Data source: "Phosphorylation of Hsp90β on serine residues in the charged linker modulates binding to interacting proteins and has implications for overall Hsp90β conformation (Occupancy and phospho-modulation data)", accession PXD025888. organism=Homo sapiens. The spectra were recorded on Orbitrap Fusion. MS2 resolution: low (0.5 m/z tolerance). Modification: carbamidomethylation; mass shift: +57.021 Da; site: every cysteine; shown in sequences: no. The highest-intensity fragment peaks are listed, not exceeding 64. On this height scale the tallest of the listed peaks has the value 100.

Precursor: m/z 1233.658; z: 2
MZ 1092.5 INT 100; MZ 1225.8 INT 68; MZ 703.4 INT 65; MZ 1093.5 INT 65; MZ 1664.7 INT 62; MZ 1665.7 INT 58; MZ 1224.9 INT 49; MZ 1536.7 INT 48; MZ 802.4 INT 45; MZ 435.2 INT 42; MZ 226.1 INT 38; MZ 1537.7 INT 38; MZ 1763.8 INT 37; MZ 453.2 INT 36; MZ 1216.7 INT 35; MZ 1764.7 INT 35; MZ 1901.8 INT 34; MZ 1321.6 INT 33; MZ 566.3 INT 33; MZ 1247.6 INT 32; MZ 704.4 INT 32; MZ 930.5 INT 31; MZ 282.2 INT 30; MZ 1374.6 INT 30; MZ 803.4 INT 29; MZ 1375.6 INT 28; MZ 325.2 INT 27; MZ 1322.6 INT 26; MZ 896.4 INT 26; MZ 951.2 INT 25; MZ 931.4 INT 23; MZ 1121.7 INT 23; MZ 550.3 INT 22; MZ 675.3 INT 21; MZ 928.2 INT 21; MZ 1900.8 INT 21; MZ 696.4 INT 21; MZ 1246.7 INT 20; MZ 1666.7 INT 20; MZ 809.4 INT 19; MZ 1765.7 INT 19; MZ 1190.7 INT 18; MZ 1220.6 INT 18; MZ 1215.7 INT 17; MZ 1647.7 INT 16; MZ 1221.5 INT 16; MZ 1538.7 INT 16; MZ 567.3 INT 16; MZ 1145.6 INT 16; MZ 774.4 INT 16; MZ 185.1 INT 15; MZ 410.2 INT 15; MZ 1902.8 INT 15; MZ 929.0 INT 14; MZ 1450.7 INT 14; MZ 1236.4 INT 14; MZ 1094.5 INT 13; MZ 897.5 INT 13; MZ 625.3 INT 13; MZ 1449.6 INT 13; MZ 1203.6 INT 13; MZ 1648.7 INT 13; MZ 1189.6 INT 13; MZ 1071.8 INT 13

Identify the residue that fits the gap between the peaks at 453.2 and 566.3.
Gap 113.1: leucine or isoleucine (L/I), residue mass 113.1.

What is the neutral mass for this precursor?
With 1.00728 as the proton mass, (m/z − 1.00728) × 2 = 2465.301 Da.

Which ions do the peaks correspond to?
185.1: y1 +R[Label:13C(6)15N(4)], 282.2: y2 +P, 410.2: y3 +Q, 625.3: y5 +NT, 696.4: y6 +A, 809.4: y7 +L, 896.4: y8 +S, 1092.5: y10 +PV, 1220.6: y11 +Q, 1321.6: y12 +T, 1449.6: y13 +Q, 1536.7: y14 +S, 1664.7: y15 +Q, 1763.8: y16 +V, 1900.8: y17 +H, 951.2: y17^2+, 1071.8: y19^2+ +QL, 226.1: b2 +PQ, 325.2: b3 +V, 453.2: b4 +Q, 566.3: b5 +L, 703.4: b6 +H, 802.4: b7 +V, 930.5: b8 +Q, 1145.6: b10 +SQ, 1246.7: b11 +T, 1374.6: b12 +Q, 1203.6: y11-NH3, 1647.7: y15-NH3, 435.2: b4-H2O, 675.3: a6, 774.4: a7, 1224.9: p-H2O^2+, 567.3: b5 isotope, 704.4: b6 isotope, 803.4: b7 isotope, 897.5: y8 isotope, 931.4: b8 isotope, 1093.5: y10 isotope, 1221.5: y11 isotope, 1322.6: y12 isotope, 1375.6: b12 isotope, 1450.7: y13 isotope, 1537.7: y14 isotope, 1648.7: y15-NH3 isotope, 1665.7: y15 isotope, 1764.7: y16 isotope

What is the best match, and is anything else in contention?
PQVQLHVQSQTQPVSLANTQPR[Label:13C(6)15N(4)]
How sure: 99%
Other contenders: -

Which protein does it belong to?
Zyxin (ZYX, Q15942), residues 232 to 253.

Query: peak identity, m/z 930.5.
The peak at m/z 930.5 is assigned to b8, which represents the first 8 residues (PQVQLHVQ), charge 1+.

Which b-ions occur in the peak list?
b2, b3, b4, b5, b6, b7, b8, b10, b11 and b12.